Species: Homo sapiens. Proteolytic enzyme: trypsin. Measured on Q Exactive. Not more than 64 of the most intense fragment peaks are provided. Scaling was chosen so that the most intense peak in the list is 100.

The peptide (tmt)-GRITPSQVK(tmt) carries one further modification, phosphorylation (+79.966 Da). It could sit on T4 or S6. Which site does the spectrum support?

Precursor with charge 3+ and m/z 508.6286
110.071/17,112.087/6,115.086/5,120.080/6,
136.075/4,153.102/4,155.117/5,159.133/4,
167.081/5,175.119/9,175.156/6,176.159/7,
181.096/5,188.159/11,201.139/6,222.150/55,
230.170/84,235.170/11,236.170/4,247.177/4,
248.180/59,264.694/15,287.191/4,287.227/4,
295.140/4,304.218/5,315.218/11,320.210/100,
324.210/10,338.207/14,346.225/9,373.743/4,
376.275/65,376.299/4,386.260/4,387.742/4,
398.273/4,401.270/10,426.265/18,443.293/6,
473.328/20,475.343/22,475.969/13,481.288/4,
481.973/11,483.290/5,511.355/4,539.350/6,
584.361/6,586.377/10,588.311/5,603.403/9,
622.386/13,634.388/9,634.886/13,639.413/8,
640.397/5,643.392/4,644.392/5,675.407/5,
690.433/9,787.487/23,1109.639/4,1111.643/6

Site = T4; peptide = (tmt)-GRIT(ph)PSQVK(tmt). The observation of y4 at 690.433 and y5 at 787.487 is consistent with T4 and inconsistent with S6.

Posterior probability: 99%
What each peak is:
y1	376.275
y2	475.343
y3	603.403
y4	690.433
y5	787.487
b1	287.191
b2	443.293
b2++	222.150
y3-NH3	586.377
b2-NH3	426.265
b3-NH3	539.350
b4-H3PO4	639.413
b4-H3PO4++	320.210
p-H3PO4+++	475.969
immonium R-NH3	112.087
cleaved tag	230.170